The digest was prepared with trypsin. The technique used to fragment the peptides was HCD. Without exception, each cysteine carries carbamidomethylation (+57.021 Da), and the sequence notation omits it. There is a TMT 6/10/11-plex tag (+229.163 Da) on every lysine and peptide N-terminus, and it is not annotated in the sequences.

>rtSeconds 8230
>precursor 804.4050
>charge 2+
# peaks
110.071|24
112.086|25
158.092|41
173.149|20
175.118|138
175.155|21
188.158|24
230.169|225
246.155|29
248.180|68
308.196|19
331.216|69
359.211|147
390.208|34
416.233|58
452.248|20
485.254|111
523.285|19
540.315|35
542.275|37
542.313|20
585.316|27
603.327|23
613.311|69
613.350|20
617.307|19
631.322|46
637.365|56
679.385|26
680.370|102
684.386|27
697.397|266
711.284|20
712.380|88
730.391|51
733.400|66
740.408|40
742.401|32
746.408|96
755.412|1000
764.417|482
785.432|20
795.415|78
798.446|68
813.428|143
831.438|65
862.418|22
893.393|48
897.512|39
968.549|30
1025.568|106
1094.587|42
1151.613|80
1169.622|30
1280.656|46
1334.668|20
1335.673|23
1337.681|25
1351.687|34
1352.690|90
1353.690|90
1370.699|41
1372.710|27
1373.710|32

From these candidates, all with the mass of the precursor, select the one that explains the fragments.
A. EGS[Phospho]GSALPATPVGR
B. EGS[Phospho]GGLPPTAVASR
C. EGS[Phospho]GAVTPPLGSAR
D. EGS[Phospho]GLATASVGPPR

C - EGS[Phospho]GAVTPPLGSAR.

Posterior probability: 0.99
Assignments:
112.086,R-NH3 immonium
158.092,y1-NH3
175.118,y1
230.169,tag ion
246.155,y2
308.196,internal-PPL
331.216,a1
359.211,b1
390.208,y4
416.233,b2
452.248,internal-PPLGS
485.254,b3-H3PO4
523.285,internal-PPLGSA
542.275,b4-H3PO4
613.311,b5-H3PO4
679.385,y7-H2O
680.370,y7-NH3
697.397,y7
711.284,b5
712.380,b6-H3PO4
755.412,p-H3PO4^2+
798.446,y8
813.428,b7-H3PO4
893.393,b7-H2O
897.512,y9
968.549,y10
1025.568,y11
1094.587,y12-H3PO4
1151.613,y13-H3PO4